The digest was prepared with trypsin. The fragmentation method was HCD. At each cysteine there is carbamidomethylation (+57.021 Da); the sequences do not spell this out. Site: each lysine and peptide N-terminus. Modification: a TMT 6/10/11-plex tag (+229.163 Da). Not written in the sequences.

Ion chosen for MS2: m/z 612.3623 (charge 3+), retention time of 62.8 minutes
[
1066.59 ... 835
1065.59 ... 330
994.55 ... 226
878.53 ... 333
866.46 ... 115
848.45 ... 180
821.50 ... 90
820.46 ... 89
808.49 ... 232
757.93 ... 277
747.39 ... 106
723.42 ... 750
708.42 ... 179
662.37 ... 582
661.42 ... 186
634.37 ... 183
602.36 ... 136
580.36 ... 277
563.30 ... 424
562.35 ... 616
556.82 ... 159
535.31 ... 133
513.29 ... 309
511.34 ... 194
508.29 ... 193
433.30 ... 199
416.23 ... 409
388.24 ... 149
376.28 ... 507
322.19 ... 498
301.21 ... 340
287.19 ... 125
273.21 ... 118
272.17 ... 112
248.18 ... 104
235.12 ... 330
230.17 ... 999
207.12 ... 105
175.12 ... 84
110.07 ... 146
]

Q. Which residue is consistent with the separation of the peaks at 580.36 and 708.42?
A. They sit 128.06 apart, and that matches glutamine (Q) (residue mass 128.06).

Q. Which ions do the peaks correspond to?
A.
376.28 → y1
433.30 → y2
580.36 → y3
708.42 → y4
878.53 → y6
508.29 → y7++
556.82 → y8++
301.21 → b1
511.34 → b3
723.42 → b5
562.35 → y3-H2O
273.21 → a1
110.07 → imm(H)
230.17 → cleaved tag

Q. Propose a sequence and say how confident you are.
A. APLPDPHGLQFGK
Probability correct: 0.90

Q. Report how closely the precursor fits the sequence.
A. Theory gives m/z 612.3575; the error is then +7.8 ppm.